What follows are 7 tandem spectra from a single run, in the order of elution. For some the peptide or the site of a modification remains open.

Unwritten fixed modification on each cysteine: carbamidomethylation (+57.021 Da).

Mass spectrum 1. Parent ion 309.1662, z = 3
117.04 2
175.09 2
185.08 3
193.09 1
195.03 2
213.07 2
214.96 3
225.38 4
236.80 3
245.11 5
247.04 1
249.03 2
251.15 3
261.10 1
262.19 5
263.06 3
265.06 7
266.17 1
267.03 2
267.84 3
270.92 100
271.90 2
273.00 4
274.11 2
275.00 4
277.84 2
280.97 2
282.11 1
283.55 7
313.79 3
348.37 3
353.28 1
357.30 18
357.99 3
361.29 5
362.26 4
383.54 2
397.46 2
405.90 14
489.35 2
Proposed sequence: DPSHKVSR
How sure: near certain, 99%
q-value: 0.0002
Species: Schizosaccharomyces pombe
Observed mass: 924.477 Da
Explained peaks:
- y2, 262.19
- y3, 361.29
- y5++, 313.79
- y6++, 357.30
- y7++, 405.90
- y7+++, 270.92
- a2, 185.08

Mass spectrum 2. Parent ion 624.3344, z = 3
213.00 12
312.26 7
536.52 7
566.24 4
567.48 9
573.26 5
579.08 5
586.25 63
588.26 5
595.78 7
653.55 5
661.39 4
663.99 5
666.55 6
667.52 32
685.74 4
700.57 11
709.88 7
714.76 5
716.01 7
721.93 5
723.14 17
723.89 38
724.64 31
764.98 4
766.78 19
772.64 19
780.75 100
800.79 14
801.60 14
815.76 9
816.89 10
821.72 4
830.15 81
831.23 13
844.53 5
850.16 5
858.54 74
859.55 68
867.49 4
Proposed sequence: DRGALGRSSGNYVIIVGH
How sure: very likely, 90%
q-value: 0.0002
Species: Schizosaccharomyces pombe
Observed mass: 1869.981 Da
Explained peaks:
- y2, 213.00
- y16++, 800.79
- y17+++, 586.25
- b11++, 536.52
- b13++, 667.52
- b14++, 723.89
- b15++, 780.75
- b16++, 830.15
- b17++, 858.54

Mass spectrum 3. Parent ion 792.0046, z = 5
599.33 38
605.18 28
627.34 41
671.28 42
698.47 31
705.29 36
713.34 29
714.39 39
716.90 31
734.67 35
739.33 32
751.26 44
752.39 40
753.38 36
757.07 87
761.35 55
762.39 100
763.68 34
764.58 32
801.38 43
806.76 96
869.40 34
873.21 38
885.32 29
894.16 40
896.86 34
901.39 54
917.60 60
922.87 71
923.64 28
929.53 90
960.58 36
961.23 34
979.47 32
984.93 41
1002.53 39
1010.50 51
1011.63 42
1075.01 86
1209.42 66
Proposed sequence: DKLEAKLAHAMMSIPATKSFEIGSGREGCKVAGSKHN
How sure: toss-up, 60%
Observed mass: 3954.987 Da
Explained peaks:
- y19++, 1010.50
- y20++, 1075.01
- y20+++, 716.90
- y23++, 1209.42
- b8, 869.40
- b11++, 605.18

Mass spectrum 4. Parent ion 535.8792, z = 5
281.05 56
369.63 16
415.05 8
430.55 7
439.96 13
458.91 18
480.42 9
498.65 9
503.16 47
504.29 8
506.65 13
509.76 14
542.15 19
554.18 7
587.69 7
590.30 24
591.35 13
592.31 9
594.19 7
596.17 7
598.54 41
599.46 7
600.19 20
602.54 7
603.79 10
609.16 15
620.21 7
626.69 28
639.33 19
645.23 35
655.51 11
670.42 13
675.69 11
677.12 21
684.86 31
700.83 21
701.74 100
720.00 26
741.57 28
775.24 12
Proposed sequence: DKFKEISRAYEILADEEKRATY
How sure: very likely, 90%
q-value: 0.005
Species: Schizosaccharomyces pombe
Observed mass: 2674.360 Da
Explained peaks:
- y10++, 598.54
- y16+++, 639.33
- b8++, 503.16
- b15+++, 594.19

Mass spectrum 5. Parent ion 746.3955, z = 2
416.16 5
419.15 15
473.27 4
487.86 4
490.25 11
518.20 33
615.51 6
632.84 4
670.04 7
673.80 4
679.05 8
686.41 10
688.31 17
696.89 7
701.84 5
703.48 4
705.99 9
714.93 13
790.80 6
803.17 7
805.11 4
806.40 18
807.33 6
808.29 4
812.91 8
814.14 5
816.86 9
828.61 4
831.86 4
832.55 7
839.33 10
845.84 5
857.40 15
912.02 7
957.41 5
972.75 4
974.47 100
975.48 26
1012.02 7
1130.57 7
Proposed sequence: DFVGVPAPFTKSQV
How sure: very likely, 90%
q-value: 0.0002
Species: Schizosaccharomyces pombe
Observed mass: 1490.776 Da
Explained peaks:
- y7, 806.40
- y9, 974.47
- y9++, 487.86
- y11, 1130.57
- b4, 419.15
- b5, 518.20
- b7, 686.41
- y9-NH3, 957.41
- a5, 490.25
- y7 isotope, 807.33
- y9 isotope, 975.48

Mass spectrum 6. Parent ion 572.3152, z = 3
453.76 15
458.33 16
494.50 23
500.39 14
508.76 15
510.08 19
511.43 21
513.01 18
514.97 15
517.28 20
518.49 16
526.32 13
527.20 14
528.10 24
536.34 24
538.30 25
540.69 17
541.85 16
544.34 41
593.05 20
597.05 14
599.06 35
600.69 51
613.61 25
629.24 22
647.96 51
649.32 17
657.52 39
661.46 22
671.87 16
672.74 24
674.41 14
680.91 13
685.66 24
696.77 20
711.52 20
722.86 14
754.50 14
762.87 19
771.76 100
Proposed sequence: (+42.01)-MDNLLVRGLTHKLY
How sure: very likely, 90%
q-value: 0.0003
Species: Schizosaccharomyces pombe
Observed mass: 1713.924 Da
Explained peaks:
- y5, 661.46
- y8++, 494.50
- y10++, 600.69
- y13++, 771.76
- b5, 629.24

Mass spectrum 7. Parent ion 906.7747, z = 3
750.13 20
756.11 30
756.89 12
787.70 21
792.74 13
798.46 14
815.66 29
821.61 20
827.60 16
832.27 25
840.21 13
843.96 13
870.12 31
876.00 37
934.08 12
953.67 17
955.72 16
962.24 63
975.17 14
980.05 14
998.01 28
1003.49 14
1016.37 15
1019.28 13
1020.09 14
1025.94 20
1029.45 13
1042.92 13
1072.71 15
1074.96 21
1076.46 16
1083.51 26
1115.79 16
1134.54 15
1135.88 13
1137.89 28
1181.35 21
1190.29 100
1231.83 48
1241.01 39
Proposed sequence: DMM(+15.99)KAAENQVKFSVDLVNQTITYG
How sure: toss-up, 45%
Alternative assignments: DM(+15.99)MKAAENQVKFSVDLVNQTITYG - toss-up, 45%
These differ only in where the modification sits.
Species: Schizosaccharomyces pombe
Observed mass: 2717.302 Da
Explained peaks for the first candidate:
- b10, 1134.54
- b14++, 798.46
- b17++, 962.24
- b20+++, 756.11
- b21++, 1190.29
- b22++, 1241.01
- b22-H2O++, 1231.83
- b18++ or y18-H2O++, 1019.28

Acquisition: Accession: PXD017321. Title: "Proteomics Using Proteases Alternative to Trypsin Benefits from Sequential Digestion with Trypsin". The sample was sourced from Schizosaccharomyces pombe OY26. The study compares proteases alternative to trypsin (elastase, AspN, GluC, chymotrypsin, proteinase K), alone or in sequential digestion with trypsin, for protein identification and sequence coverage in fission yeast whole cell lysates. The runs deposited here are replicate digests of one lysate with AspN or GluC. The proteins were cleaved with Asp-N. For these measurements the instrument was LTQ Orbitrap Elite and fragmentation was done by CID. Fragment masses are of low resolution, good to about 0.5 m/z.